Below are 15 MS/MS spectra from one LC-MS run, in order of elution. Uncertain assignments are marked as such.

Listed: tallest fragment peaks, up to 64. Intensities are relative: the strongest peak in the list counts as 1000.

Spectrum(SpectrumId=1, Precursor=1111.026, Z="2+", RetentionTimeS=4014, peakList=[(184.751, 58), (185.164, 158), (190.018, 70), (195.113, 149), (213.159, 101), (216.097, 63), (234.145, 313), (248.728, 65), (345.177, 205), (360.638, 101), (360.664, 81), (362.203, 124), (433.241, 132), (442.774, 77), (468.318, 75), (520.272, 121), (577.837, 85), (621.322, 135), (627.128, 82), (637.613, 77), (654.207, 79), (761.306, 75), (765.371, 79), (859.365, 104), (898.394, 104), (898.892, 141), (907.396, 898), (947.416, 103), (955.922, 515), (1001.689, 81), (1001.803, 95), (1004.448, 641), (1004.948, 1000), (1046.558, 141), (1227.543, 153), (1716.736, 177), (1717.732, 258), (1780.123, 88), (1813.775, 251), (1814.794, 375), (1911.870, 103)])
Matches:
1. VLPPPPSSSMSSNSSGSTSAQSK via the M+1 peak: 0.99
Modified residues: none
Calculated mass: 2219.0376 Da
Protein match: Outer membrane lipoprotein BamD-like domain-containing protein (CT0640, Q8KEP6)
Organism: Chlorobaculum tepidum
Neutral mass: 2220.037 Da (M+1 peak)
Explained peaks:
y2: 234.145
y3: 362.203
y4: 433.241
y5: 520.272
y6: 621.322
y8: 765.371
y13: 1227.543
y18: 1716.736
y19: 1813.775
y19^2: 907.396
y20^2: 955.922
y21^2: 1004.448
b2: 213.159
y3-17: 345.177
y19-18^2: 898.394
y20-17^2: 947.416
a2: 185.164
internal PP: 195.113
internal QS: 216.097
y19-18^2+i: 898.892
y21^2+i: 1004.948
y18+i: 1717.732

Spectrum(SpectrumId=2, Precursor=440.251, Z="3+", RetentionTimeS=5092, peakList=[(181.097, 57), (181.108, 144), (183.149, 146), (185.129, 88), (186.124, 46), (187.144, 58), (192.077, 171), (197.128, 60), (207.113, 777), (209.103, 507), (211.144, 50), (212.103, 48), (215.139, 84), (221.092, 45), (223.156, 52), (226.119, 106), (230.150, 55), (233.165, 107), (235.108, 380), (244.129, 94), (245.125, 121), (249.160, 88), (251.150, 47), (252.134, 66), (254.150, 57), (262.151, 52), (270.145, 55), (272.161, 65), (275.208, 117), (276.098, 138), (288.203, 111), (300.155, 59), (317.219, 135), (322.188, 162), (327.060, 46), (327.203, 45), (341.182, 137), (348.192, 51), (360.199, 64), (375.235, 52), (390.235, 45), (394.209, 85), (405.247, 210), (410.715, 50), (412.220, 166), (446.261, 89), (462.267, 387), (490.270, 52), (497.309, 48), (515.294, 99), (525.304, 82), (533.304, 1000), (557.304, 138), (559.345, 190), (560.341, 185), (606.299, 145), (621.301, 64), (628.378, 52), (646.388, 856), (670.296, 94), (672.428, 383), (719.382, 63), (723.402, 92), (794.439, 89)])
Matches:
1. PTAAALAYGLDKK: 0.90
Modified residues: none
Calculated mass: 1317.7293 Da
Protein match: Chaperone protein DnaK (dnaK, Q8KEP3)
Organism: Chlorobaculum tepidum
Neutral mass: 1317.731 Da
Cleavage: one end was not made by the enzyme
Explained peaks:
y2: 275.208
y3: 390.235
y5: 560.341
y6: 723.402
y7: 794.439
b3: 270.145
b4: 341.182
b5: 412.220
b6: 525.304
y5-17^2: 272.161
b2-18: 181.097
b3-18: 252.134
b5-18: 394.209
a6: 497.309

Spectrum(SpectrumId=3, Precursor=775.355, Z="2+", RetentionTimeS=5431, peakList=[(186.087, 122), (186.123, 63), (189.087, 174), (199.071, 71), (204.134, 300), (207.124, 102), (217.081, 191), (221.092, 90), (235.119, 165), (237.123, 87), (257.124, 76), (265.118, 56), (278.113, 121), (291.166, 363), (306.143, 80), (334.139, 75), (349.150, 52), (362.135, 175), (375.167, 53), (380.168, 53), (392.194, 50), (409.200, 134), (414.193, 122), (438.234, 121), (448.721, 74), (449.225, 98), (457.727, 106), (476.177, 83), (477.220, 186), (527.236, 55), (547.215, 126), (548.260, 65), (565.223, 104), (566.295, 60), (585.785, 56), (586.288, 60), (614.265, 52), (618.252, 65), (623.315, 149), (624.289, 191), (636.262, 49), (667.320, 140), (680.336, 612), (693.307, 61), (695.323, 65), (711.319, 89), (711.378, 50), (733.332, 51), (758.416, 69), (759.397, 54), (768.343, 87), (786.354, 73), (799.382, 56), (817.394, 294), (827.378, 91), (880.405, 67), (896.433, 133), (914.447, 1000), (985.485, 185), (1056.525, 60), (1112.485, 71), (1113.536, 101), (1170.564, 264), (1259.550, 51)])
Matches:
1. DTYGGAAPHGGGAFSGK: 0.99
Modified residues: none
Calculated mass: 1548.6957 Da
Protein match: S-adenosylmethionine synthase (metK, Q8KEG7)
Organism: Chlorobaculum tepidum
Neutral mass: 1548.695 Da
Cleavage: one end was not made by the enzyme
Explained peaks:
y2: 204.134
y3: 291.166
y4: 438.234
y6: 566.295
y7: 623.315
y8: 680.336
y9: 817.394
y9^2: 409.200
y10: 914.447
y10^2: 457.727
y11: 985.485
y12: 1056.525
y13: 1113.536
y14: 1170.564
y14^2: 585.785
y15^2: 667.320
b2: 217.081
b6: 565.223
b7: 636.262
b13: 1112.485
b14: 1259.550
y2-18: 186.123
y9-18: 799.382
y10-18: 896.433
y10-18^2: 448.721
b2-18: 199.071
b3-18: 362.135
b5-18: 476.177
b6-18: 547.215
b7-18: 618.252
a2: 189.087
internal GGA: 186.087
internal PH-28: 207.124
internal YG: 221.092
internal PH: 235.119
internal TY-28: 237.123
internal GGAA: 257.124
internal TY: 265.118
internal YGG: 278.113
internal AFS: 306.143
internal YGGA: 349.150
internal PHGGGA: 477.220
y14^2+i: 586.288

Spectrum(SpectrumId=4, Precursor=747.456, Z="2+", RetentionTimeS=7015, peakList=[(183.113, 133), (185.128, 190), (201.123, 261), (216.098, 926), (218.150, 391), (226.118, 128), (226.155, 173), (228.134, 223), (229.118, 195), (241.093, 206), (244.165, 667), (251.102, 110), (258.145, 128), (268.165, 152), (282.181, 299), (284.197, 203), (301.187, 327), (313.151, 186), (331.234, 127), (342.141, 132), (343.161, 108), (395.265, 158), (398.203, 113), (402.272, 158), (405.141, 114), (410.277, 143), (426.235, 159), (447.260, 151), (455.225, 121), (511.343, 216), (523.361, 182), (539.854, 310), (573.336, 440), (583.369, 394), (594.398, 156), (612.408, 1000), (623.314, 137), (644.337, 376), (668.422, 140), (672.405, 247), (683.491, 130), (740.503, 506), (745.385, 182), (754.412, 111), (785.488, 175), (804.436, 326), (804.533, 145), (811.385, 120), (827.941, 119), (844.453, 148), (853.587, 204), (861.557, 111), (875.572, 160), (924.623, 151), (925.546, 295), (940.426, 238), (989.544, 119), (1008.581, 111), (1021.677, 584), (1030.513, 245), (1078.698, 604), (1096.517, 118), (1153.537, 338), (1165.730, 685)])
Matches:
1. TGGLSGPAIKPIALAK: 0.99
Modified residues: none
Calculated mass: 1492.8977 Da
Protein match: Dihydroorotate dehydrogenase (pyrDI, Q8KC29)
Organism: Chlorobaculum tepidum
Neutral mass: 1492.897 Da
Cleavage: one end was not made by the enzyme
Explained peaks:
y2: 218.150
y3: 331.234
y4: 402.272
y6: 612.408
y7: 740.503
y8: 853.587
y9: 924.623
y10: 1021.677
y10^2: 511.343
y11: 1078.698
y11^2: 539.854
y12: 1165.730
y12^2: 583.369
y14^2: 668.422
b3: 216.098
b9: 754.412
y2-17: 201.123
b5-18: 398.203
b6-18: 455.225
b8-18: 623.314
b13-18^2: 573.336
internal AI: 185.128
internal GPA: 226.118
internal KP: 226.155
internal GGL: 228.134
internal GLS: 258.145
internal PAI: 282.181
internal SGPA: 313.151
internal PIAL: 395.265
internal PAIK: 410.277

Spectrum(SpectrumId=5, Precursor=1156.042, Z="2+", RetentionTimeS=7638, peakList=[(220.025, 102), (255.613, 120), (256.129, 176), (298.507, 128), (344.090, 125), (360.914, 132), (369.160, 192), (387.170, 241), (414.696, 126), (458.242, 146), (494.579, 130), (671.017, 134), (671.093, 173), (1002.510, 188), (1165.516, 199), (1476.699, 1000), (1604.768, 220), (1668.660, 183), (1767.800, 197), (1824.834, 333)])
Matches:
1. MPSAVGYQPTLSTEMGELQDR via the M+1 peak: 0.90
Modified residues: none
Calculated mass: 2309.0668 Da
Protein match: ATP synthase subunit beta 2 (atpD2, Q8KAC9)
Organism: Chlorobaculum tepidum
Neutral mass: 2310.069 Da (M+1 peak)
Explained peaks:
y10: 1165.516
y13: 1476.699
y14: 1604.768
y15: 1767.800
y16: 1824.834
b4: 387.170
b4-18: 369.160
internal PSA: 256.129

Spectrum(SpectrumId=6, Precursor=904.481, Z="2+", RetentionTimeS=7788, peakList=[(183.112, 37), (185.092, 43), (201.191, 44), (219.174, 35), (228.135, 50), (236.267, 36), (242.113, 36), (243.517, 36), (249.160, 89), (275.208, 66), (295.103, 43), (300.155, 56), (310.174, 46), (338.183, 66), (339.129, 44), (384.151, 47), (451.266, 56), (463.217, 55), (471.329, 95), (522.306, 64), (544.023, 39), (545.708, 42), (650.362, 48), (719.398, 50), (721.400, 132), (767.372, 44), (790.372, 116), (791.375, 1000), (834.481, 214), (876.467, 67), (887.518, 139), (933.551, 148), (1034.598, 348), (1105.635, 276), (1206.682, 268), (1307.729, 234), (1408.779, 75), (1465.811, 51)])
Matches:
1. VAGDGTTTATVLAQAIYR: 0.99
Modified residues: none
Calculated mass: 1806.9476 Da
Protein match: Chaperonin GroEL (groEL, Q8KF02)
Organism: Chlorobaculum tepidum
Neutral mass: 1806.947 Da
Cleavage: one end was not made by the enzyme
Explained peaks:
y2: 338.183
y3: 451.266
y4: 522.306
y5: 650.362
y6: 721.400
y7: 834.481
y8: 933.551
y9: 1034.598
y10: 1105.635
y11: 1206.682
y12: 1307.729
y13: 1408.779
y14: 1465.811
b3: 228.135

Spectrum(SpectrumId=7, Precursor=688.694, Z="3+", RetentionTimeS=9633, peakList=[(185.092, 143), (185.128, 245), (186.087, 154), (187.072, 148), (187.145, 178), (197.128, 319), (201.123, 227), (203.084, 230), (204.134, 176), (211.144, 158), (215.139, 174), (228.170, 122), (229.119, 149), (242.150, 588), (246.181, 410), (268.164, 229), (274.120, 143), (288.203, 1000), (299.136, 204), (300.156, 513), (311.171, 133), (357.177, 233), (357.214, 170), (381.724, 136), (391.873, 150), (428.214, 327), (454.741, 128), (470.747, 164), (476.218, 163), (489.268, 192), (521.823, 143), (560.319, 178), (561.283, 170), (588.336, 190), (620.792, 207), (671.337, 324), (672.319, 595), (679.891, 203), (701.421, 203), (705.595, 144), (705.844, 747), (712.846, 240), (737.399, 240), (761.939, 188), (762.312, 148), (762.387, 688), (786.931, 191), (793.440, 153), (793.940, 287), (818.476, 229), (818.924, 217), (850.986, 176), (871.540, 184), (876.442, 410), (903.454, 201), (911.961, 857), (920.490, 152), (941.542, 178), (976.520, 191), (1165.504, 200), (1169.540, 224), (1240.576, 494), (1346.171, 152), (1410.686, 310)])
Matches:
1. AGLADILGLAGSTNVQGEEVK + a sodium ion in place of a proton (+21.982 Da) (site open): 0.40
2. something else: 0.60
Neutral mass: 2063.060 Da
Explained peaks:
y2: 246.181
y11: 1169.540
y12: 1240.576
y12^2: 620.792
y14: 1410.686
y14^2: 705.844
y15^2: 762.387
y16^2: 818.924
y17^2: 876.442
y18^2: 911.961
b3: 242.150
b5: 428.214
y2-18: 228.170
y3-18: 357.214
y18-17^2: 903.454
internal LAD: 300.156
internal GLAD: 357.177

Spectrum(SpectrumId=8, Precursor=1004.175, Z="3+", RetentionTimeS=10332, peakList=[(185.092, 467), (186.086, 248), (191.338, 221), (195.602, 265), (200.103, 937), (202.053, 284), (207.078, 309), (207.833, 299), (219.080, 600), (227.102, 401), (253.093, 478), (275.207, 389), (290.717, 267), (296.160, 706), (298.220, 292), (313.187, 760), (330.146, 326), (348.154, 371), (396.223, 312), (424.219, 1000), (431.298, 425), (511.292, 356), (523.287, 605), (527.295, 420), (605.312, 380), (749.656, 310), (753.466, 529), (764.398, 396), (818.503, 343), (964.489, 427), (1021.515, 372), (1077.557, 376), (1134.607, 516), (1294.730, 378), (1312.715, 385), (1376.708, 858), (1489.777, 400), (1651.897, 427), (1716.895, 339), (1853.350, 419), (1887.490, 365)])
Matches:
1. (pyro)-EIAQVGTISANNDPEIGELIAEAM(ox)DKVGK: 0.35
2. something else: 0.65
Neutral mass: 3009.503 Da
Explained peaks:
y4: 431.298
y7: 764.398
y10: 1077.557
y13: 1376.708
y14: 1489.777
b3: 296.160
b4: 424.219
b5: 523.287
y13-64: 1312.715
y16-64: 1651.897
a4: 396.223
internal IAQ: 313.187

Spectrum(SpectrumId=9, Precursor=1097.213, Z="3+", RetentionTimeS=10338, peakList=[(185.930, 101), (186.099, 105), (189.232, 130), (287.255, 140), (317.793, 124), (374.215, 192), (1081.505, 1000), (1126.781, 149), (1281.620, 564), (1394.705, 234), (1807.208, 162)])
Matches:
1. M(ox)KQTAEDFLGEKVTEAVITVPAYFNDAQR via the M+2 peak: 0.60
2. something else: 0.40
Neutral mass: 3288.617 Da (M+2 peak)
Explained peaks:
y3: 374.215
y9: 1081.505
y11: 1281.620
y12: 1394.705

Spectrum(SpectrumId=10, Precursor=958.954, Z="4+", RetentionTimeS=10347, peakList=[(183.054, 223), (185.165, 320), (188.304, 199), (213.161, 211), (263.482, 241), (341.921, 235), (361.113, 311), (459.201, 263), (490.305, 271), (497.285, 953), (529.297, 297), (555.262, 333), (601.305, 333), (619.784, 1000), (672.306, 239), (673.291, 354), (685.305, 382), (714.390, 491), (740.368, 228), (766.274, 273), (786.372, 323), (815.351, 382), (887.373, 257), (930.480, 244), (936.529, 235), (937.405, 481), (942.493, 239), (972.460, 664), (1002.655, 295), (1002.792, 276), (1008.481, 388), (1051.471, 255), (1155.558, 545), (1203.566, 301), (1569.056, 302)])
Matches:
1. TREGNDLWHEMMESGVIDKTALVFGQM(ox)NEPPGAR via the M+1 peak: 0.85
2. something else: 0.15
Modified residues: oxidation on M27
Calculated mass: 3830.7815 Da
Protein match: ATP synthase subunit beta 2 (atpD2, Q8KAC9)
Organism: Chlorobaculum tepidum
Neutral mass: 3831.787 Da (M+1 peak)
Explained peaks:
y5: 497.285
y7: 740.368
b6: 673.291
b7: 786.372
b8: 972.460
b9^2: 555.262
b10^2: 619.784
b11^2: 685.305
b13^2: 815.351
b15^2: 887.373
y11-64: 1155.558

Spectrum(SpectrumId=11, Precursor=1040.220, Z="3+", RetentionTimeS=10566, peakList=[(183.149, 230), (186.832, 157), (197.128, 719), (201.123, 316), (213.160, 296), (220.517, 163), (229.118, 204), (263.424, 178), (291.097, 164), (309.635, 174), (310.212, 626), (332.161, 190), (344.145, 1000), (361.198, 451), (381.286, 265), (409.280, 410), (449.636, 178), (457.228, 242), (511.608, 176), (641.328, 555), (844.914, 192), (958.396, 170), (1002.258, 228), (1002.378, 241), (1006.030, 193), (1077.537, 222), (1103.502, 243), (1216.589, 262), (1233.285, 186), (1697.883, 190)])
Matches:
1. IDDLPVLVVPLEEKNVQIFADEPAYYK via the M+1 peak: 0.90
Modified residues: none
Calculated mass: 3116.6322 Da
Protein match: Gamma-glutamyl phosphate reductase (proA, Q8KCE9)
Organism: Chlorobaculum tepidum
Neutral mass: 3117.638 Da (M+1 peak)
Explained peaks:
y5: 641.328
y9: 1103.502
y10: 1216.589
y18^2: 1077.537
b2: 229.118
b3: 344.145
b4: 457.228
a2: 201.123
internal LPV: 310.212
internal PAY: 332.161
internal PVLV: 409.280

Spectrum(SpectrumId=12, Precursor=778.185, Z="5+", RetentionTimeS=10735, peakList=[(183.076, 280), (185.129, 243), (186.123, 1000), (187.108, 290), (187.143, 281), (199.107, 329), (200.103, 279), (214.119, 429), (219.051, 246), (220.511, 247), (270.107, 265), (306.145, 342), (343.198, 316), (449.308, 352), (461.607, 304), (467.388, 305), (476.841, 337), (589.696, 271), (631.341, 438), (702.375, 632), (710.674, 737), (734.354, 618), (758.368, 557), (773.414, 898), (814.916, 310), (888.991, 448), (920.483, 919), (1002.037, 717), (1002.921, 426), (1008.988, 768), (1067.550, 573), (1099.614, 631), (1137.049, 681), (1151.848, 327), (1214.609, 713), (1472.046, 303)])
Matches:
1. KLYADSKGENIIHGSDSAENAAIESAFFFAAEEVVR via the M+1 peak: 0.85
2. something else: 0.15
Modified residues: none
Calculated mass: 3884.8857 Da
Protein match: Nucleoside diphosphate kinase (ndk, Q8KAZ6)
Organism: Chlorobaculum tepidum
Neutral mass: 3885.889 Da (M+1 peak)
Explained peaks:
y5: 631.341
y6: 702.375
y7: 773.414
y8: 920.483
y9: 1067.550
y10: 1214.609
y21^2: 1137.049
b20^3: 710.674
b21^3: 734.354
internal SAF: 306.145

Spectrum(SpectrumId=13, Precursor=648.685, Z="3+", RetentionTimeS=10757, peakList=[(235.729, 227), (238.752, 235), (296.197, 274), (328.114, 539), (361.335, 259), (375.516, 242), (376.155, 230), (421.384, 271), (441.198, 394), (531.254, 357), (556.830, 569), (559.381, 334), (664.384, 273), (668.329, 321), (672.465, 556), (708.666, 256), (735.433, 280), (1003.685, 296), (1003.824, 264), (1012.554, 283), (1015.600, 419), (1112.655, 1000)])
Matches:
1. IM(ox)DEGGLVPDDLIISLVK via the M+1 peak: 0.90
Modified residues: oxidation on M2
Calculated mass: 1942.0333 Da
Protein match: Adenylate kinase (adk, Q8KD69)
Organism: Chlorobaculum tepidum
Neutral mass: 1943.033 Da (M+1 peak)
Explained peaks:
y5: 559.381
y6: 672.465
y9: 1015.600
y10: 1112.655
y10^2: 556.830
b3: 376.155
b4-64: 441.198
b7-64: 668.329
internal PDD: 328.114

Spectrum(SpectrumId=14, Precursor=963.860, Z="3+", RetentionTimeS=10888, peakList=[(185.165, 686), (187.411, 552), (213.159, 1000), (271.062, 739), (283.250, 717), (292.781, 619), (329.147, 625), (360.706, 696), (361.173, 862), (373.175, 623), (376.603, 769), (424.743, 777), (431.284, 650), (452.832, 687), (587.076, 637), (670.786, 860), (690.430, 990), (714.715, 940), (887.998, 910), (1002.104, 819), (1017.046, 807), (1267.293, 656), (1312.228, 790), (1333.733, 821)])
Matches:
1. VLLQHVGFRPADKEALEQQILAALGGN(deam) via the M+1 peak: 0.30
2. VLLQHVGFRPADKEALEQ(deam)QILAALGGN via the M+1 peak: 0.25
3. something else: 0.45
Neutral mass: 2888.558 Da (M+1 peak)
Explained peaks (best match):
y4: 361.173
b2: 213.159
b6: 690.430
b12: 1333.733
b16^2: 887.998
b24-18^2: 1312.228
a2: 185.165

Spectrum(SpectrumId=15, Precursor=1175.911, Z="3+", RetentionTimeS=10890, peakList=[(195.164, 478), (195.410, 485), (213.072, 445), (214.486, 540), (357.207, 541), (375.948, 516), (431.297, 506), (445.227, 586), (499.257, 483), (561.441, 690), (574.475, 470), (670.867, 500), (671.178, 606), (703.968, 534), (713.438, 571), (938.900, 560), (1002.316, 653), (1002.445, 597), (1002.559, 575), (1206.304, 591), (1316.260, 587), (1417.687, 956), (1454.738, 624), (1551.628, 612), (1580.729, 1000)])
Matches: none found
Neutral mass: 3524.711 Da

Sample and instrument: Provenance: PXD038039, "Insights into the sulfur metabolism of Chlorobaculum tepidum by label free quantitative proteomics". organism=Chlorobaculum tepidum TLS. Sample conditions: material: whole cell lysate; time: 40 hours post incubation. Protein digestion was performed with trypsin. MS2 fragmentation method: HCD.